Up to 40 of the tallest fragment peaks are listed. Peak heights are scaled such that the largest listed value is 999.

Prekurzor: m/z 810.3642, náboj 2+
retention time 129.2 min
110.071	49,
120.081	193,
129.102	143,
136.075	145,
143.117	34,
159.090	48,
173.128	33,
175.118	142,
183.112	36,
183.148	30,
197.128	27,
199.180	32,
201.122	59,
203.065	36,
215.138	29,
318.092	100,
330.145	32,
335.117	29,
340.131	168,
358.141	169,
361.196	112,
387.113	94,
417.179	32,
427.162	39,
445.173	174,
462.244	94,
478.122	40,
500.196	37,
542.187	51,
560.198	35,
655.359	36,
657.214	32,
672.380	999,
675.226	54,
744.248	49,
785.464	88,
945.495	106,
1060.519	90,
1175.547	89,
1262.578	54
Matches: {"C(pyrocam)TLSDDC(cam)IPLTWR": "70%"}
Neutral mass: 1618.714 Da
Annotation:
| m/z | ion |
|---|---|
| 175.118 | y(1) |
| 361.196 | y(2) |
| 462.244 | y(3) |
| 672.380 | y(5) |
| 785.464 | y(6) |
| 945.495 | y(7) |
| 1060.519 | y(8) |
| 1175.547 | y(9) |
| 1262.578 | y(10) |
| 358.141 | b(3) |
| 445.173 | b(4) |
| 560.198 | b(5) |
| 675.226 | b(6) |
| 655.359 | y(5)-17 |
| 340.131 | b(3)-18 |
| 427.162 | b(4)-18 |
| 542.187 | b(5)-18 |
| 657.214 | b(6)-18 |
| 330.145 | a(3) |
| 417.179 | a(4) |
| 173.128 | int(LS-28) |
| 183.112 | int(LS-18) |
| 197.128 | int(TL-18) |
| 201.122 | int(LS) |
| 203.065 | int(SD) |
| 215.138 | int(TL) |
| 318.092 | int(SDD) |
| 478.122 | int(SDDC(cam)) |
| 159.090 | immonium W |

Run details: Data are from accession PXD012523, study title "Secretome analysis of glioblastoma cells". The sample was obtained from Homo sapiens. Digest: trypsin. Acquisition: HCD on Q Exactive.